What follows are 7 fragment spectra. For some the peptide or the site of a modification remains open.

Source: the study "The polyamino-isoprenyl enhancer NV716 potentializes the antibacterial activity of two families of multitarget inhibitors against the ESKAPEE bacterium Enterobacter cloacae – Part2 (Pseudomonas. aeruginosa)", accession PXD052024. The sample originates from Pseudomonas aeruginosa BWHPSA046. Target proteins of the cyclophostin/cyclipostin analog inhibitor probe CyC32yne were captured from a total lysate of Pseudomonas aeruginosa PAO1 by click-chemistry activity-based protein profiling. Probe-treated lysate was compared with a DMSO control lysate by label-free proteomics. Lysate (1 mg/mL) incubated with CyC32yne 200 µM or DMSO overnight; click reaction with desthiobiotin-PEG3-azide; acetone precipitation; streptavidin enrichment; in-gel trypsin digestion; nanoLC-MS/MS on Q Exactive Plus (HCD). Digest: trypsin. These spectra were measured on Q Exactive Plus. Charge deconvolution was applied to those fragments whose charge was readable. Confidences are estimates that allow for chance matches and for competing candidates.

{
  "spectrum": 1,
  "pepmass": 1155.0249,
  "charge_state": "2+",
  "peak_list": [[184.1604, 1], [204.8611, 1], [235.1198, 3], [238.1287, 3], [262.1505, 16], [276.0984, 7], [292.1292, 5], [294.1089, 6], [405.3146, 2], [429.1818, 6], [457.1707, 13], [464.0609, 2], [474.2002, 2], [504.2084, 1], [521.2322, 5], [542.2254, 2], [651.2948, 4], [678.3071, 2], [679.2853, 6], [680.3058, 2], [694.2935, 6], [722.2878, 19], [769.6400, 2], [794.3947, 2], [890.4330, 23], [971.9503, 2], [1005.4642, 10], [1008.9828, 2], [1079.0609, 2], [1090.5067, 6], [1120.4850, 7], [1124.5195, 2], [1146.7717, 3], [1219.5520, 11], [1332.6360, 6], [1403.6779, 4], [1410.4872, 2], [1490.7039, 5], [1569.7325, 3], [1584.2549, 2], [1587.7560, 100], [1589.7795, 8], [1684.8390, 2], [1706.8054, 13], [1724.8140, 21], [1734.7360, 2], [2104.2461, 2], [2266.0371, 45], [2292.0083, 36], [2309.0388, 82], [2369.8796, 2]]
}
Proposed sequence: [Carbamyl]-SYYQHPSAIVDDGAQIGSDSR (confidence 90%)
Modifications: carbamylation on the N-terminus | Share of listed intensity explained: 72% | Observed mass: 2308.035 Da
Assignments: internal HP at 235.1198 | y2 at 262.1505 | b2-H2O at 276.0984 | internal YQ at 292.1292 | b2 at 294.1089 | a3 at 429.1818 | b3 at 457.1707 | y5-NH3 at 504.2084 | y5 at 521.2322 | a5 at 694.2935 | b5 at 722.2878 | y9 at 890.4330 | y10 at 1005.4642 | y11 at 1120.4850 | y12 at 1219.5520 | y13 at 1332.6360 | y14 at 1403.6779 | y15 at 1490.7039 | y16-H2O at 1569.7325 | y16 at 1587.7560 | y17-H2O at 1706.8054 | y17 at 1724.8140 | precursor at 2309.0388

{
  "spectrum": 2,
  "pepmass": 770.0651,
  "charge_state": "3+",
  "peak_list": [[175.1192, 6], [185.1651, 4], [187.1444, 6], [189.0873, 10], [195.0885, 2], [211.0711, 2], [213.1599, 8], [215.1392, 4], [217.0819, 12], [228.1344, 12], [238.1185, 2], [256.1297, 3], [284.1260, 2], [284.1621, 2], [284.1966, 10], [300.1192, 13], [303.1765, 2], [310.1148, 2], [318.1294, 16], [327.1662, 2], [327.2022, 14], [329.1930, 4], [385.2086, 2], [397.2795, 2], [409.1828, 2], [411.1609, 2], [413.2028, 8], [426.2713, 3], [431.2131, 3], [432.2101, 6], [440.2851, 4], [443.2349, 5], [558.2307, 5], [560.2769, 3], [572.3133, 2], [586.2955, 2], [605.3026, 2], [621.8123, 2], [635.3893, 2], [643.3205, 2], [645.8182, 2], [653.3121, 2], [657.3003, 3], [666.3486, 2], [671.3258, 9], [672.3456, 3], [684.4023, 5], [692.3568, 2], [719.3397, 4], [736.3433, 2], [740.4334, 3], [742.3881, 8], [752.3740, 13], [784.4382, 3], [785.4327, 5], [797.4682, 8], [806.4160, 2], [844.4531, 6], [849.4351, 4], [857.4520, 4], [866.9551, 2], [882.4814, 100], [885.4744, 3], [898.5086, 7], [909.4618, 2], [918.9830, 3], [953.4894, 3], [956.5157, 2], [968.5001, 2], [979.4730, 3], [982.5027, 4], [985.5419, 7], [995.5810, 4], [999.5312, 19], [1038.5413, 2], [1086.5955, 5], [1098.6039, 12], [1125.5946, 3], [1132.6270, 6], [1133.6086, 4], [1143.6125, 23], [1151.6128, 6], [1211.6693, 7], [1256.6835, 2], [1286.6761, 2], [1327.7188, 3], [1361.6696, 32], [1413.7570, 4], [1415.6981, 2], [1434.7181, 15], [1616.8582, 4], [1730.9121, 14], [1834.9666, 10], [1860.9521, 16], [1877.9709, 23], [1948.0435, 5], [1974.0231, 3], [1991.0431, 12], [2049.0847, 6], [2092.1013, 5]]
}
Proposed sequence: SETLFNNAQK[Carbamyl]HIPGGVNSPVR (confidence 85%); or something unlisted (confidence 15%)
Modifications: carbamylation on K10 | Share of listed intensity explained: 42% | Observed mass: 2307.173 Da
Assignments: y1 at 175.1192 | internal TL-CO at 187.1444 | a2 at 189.0873 | internal TL at 215.1392 | b2 at 217.0819 | internal SPV at 284.1621 | b3-H2O at 300.1192 | b3 at 318.1294 | b4-H2O at 413.2028 | b4 at 431.2131 | b5-H2O at 560.2769 | y5 at 572.3133 | y8 at 785.4327 | y16-NH3^2+ at 857.4520 | y9 at 882.4814 | y11 at 1132.6270 | y13-H2O at 1413.7570 | y15 at 1616.8582 | y16 at 1730.9121 | y17-NH3 at 1860.9521 | y17 at 1877.9709 | y18-NH3 at 1974.0231 | y18 at 1991.0431 | y19 at 2092.1013

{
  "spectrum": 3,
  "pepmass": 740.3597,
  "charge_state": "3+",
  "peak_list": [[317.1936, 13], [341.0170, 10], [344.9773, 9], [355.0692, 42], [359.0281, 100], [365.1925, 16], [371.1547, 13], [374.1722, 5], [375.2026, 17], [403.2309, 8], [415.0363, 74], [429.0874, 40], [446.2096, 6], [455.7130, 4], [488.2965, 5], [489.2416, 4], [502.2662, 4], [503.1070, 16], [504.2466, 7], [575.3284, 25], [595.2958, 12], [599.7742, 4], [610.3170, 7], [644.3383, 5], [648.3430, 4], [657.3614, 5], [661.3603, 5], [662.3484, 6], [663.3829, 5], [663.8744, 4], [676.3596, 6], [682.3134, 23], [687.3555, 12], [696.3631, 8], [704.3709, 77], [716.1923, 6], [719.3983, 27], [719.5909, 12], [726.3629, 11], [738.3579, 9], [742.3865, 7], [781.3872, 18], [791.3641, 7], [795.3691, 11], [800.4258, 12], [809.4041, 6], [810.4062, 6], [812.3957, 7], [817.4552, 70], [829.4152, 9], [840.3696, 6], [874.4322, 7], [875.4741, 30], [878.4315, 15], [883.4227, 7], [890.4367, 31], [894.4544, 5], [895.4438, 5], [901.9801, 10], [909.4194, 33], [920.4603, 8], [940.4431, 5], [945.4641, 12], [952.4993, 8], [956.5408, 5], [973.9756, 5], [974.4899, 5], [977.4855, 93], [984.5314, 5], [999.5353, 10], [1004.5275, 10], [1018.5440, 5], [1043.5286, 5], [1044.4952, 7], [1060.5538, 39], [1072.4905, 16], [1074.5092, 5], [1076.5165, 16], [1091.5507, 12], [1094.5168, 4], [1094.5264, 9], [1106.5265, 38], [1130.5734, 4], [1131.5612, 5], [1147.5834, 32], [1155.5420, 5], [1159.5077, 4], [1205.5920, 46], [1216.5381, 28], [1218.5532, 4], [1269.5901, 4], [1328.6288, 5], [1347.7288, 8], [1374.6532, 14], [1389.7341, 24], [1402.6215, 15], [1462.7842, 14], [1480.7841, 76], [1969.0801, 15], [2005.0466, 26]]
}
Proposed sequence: GHGIPFEGNYSGWLESK[Carbamyl]AAR (confidence 90%)
Modifications: carbamylation on K17 | Share of listed intensity explained: 27% | Observed mass: 2218.057 Da
Assignments: y3 at 317.1936 | b4 at 365.1925 | internal PFE at 374.1722 | b9-H2O^2+ at 446.2096 | y4 at 488.2965 | y8^2+ at 502.2662 | y5 at 575.3284 | b12-H2O^2+ at 599.7742 | y6 at 704.3709 | b7 at 738.3579 | b8 at 795.3691 | y7-NH3 at 800.4258 | y7 at 817.4552 | b9 at 909.4194 | y9-NH3 at 1043.5286 | a10 at 1044.4952 | y9 at 1060.5538 | b10 at 1072.4905 | y10-NH3 at 1130.5734 | y10 at 1147.5834 | b11 at 1159.5077 | b12 at 1216.5381 | b13 at 1402.6215

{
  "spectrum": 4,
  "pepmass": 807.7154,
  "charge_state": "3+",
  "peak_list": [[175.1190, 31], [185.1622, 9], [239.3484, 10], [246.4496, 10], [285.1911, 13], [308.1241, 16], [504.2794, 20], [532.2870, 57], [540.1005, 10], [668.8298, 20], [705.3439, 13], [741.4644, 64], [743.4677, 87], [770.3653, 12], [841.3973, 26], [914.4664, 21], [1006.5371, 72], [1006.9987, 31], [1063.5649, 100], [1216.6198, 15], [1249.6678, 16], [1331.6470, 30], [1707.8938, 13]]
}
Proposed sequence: SGYTGEDGYEISVPAAH[Carbamidomethyl]AEALAR (confidence 25%); or SGYTGEDGYEISVPAAHAE[Carbamidomethyl]ALAR (confidence 10%); or something unlisted (confidence 65%)
Localization is not certain.
Observed mass: 2420.124 Da
Assignments for the leading candidate: y1 at 175.1190 | b3 at 308.1241 | y10^2+ at 532.2870 | y20^3+ at 705.3439 | y10 at 1063.5649 | y12 at 1249.6678

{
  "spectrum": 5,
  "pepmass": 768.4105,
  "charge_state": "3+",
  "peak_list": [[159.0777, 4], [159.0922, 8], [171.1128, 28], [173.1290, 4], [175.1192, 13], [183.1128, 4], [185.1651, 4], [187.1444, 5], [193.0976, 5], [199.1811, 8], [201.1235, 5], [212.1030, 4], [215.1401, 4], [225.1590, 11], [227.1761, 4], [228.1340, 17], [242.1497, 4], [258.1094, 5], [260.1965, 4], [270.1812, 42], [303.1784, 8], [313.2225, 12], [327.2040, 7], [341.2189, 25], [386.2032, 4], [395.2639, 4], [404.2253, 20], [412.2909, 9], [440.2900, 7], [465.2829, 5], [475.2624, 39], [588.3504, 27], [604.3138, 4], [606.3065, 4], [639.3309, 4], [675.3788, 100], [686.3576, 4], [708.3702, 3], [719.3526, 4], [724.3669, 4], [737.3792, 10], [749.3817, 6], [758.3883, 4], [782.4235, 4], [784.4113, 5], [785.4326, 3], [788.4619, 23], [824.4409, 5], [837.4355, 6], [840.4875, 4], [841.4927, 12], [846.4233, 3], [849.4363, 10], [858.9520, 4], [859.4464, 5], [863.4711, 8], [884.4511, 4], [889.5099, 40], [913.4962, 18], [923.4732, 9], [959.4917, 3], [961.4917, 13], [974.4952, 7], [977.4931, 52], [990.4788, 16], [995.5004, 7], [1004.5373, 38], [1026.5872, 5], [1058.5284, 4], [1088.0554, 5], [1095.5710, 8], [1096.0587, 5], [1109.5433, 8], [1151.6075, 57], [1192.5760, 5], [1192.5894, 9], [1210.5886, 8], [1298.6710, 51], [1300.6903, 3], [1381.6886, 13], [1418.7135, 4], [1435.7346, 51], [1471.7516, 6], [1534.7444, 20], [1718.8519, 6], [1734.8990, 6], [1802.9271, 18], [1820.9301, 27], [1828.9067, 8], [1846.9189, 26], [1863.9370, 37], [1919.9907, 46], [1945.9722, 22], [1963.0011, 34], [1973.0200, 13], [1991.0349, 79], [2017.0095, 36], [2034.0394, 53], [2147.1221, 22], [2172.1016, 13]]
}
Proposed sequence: LGVAVEQK[Carbamyl]HFFDTLSLATGAR (confidence 90%)
Modifications: carbamylation on K8 | Share of listed intensity explained: 60% | Observed mass: 2302.210 Da
Assignments: internal TG at 159.0777 | b2 at 171.1128 | internal LS-CO at 173.1290 | y1 at 175.1192 | internal LS-H2O at 183.1128 | internal TL-CO at 187.1444 | internal LS at 201.1235 | internal TL at 215.1401 | internal GVA at 228.1340 | internal EQ at 258.1094 | b3 at 270.1812 | y3 at 303.1784 | a4 at 313.2225 | internal GVAV at 327.2040 | b4 at 341.2189 | y4 at 404.2253 | a5 at 412.2909 | b5 at 440.2900 | y5 at 475.2624 | y6 at 588.3504 | y7 at 675.3788 | b13-H2O^2+ at 749.3817 | b13^2+ at 758.3883 | y8 at 788.4619 | b15-H2O^2+ at 849.4363 | y15-H2O^2+ at 858.9520 | y15-H2O^2+ isotope at 859.4464 | y9 at 889.5099 | y16-H2O^2+ at 923.4732 | y10 at 1004.5373 | y20^2+ at 1095.5710 | y11 at 1151.6075 | y12 at 1298.6710 | y13-NH3 at 1418.7135 | y13 at 1435.7346 | y15 at 1734.8990 | y16-NH3 at 1846.9189 | y16 at 1863.9370 | y17-NH3 at 1945.9722 | y17 at 1963.0011 | y18-NH3 at 2017.0095 | y18 at 2034.0394

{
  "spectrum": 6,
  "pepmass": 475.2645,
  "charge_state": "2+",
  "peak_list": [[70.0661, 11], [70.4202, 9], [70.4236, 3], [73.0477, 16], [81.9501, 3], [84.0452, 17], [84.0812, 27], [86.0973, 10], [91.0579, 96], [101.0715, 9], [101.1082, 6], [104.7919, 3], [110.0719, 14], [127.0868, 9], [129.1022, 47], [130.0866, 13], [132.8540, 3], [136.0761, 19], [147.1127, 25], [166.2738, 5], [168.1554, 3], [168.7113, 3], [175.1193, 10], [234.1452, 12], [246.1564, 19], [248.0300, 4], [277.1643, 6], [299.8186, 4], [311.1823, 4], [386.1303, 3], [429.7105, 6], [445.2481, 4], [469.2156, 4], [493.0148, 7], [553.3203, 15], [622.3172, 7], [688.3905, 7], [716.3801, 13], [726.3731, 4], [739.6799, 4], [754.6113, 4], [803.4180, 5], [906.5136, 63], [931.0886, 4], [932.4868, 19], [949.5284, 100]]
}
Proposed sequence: K[Carbamyl]RPQYSK (confidence 90%)
Modifications: carbamylation on K1 | Share of listed intensity explained: 36% | Observed mass: 948.514 Da
Assignments: immonium P at 70.0661 | immonium Q-NH3 at 84.0452 | immonium K-NH3 at 84.0812 | immonium Q at 101.0715 | immonium K at 101.1082 | y1-H2O at 129.1022 | y1-NH3 at 130.0866 | immonium Y at 136.0761 | y1 at 147.1127 | y2 at 234.1452 | b4^2+ at 277.1643 | b2-NH3 at 311.1823 | b4 at 553.3203 | y5 at 622.3172 | a5 at 688.3905 | b5 at 716.3801 | b6 at 803.4180

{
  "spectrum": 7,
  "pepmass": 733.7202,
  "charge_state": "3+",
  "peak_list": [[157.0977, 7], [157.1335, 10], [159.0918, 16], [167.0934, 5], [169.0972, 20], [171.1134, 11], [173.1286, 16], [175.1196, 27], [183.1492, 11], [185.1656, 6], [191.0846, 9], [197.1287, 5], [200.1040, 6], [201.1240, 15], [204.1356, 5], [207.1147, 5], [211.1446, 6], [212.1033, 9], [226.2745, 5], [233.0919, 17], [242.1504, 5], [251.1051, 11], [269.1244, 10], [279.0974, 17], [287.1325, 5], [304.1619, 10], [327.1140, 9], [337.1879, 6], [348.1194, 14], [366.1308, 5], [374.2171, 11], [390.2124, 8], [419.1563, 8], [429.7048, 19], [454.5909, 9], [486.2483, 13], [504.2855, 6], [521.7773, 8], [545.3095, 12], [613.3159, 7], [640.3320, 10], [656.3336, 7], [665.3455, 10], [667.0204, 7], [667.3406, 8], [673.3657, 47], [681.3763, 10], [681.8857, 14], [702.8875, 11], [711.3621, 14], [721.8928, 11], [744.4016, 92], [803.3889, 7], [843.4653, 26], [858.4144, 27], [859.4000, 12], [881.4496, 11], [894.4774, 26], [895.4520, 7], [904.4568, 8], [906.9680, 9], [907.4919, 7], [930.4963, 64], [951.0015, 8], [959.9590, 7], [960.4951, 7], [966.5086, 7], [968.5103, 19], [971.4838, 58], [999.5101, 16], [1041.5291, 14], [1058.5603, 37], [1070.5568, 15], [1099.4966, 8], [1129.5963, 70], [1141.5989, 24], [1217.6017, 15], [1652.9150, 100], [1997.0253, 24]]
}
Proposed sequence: [Carbamidomethyl]-KPELDAM[Oxidation]LVAQSVAQQLER (confidence 30%); or KPE[Carbamidomethyl]LDAM[Oxidation]LVAQSVAQQLER (confidence 15%); or KPELD[Carbamidomethyl]AM[Oxidation]LVAQSVAQQLER (confidence 15%); or K[Carbamidomethyl]PELDAM[Oxidation]LVAQSVAQQLER (confidence 10%); or something unlisted (confidence 30%)
Localization is not certain.
Observed mass: 2198.139 Da
Assignments for the leading candidate: internal VA at 171.1134 | y1 at 175.1196 | internal AQ at 200.1040 | internal QL at 242.1504 | y2-NH3 at 287.1325 | y2 at 304.1619 | y5^2+ at 337.1879 | b7^2+ at 429.7048 | b8^2+ at 486.2483 | y4 at 545.3095 | b5 at 640.3320 | y5-NH3 at 656.3336 | y5 at 673.3657 | b6 at 711.3621 | y6 at 744.4016 | y7 at 843.4653 | b7 at 858.4144 | y16^2+ at 894.4774 | b8-CH4SO at 907.4919 | y8 at 930.4963 | b8 at 971.4838 | y9-NH3 at 1041.5291 | y9 at 1058.5603 | b9 at 1070.5568 | y10 at 1129.5963 | b10 at 1141.5989 | y18-NH3 at 1997.0253